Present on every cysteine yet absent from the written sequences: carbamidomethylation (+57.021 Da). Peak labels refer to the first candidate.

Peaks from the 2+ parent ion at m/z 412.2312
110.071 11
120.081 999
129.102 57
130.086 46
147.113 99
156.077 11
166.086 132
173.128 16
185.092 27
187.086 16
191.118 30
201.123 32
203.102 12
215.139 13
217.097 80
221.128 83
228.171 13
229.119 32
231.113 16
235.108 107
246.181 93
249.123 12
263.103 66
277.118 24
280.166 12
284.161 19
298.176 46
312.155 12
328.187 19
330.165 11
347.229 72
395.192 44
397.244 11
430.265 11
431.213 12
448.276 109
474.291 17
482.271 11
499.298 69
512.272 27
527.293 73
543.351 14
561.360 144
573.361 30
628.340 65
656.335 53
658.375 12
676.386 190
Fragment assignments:
| m/z | ion |
|---|---|
| 147.113 | y1 |
| 246.181 | y2 |
| 347.229 | y3 |
| 448.276 | y4 |
| 561.360 | y5 |
| 676.386 | y6 |
| 263.103 | b2 |
| 129.102 | y1-H2O |
| 130.086 | y1-NH3 |
| 228.171 | y2-H2O |
| 430.265 | y4-H2O |
| 543.351 | y5-H2O |
| 658.375 | y6-H2O |
| 235.108 | a2 |
| 173.128 | internal TV-CO |
| 185.092 | internal TT-H2O |
| 201.123 | internal TV |
| 203.102 | internal TT |
| 215.139 | internal IT |
| 229.119 | internal DI |
| 312.155 | internal DIT-H2O |
| 330.165 | internal DIT |
| 431.213 | internal DITT |
| 120.081 | imm F |
Hits:
1. FDITTVK (0.99)
PTMs: none
Theoretical neutral mass: 822.4487 Da
Precursor error: -1.1 ppm
Explained intensity: 71%
Backbone bonds with an ion: 6 of 6
Neutral mass: 822.448 Da
Order taken from the database: none

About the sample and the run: Cleavage enzyme: trypsin. Spectra were recorded on Orbitrap Exploris 480 using HCD fragmentation.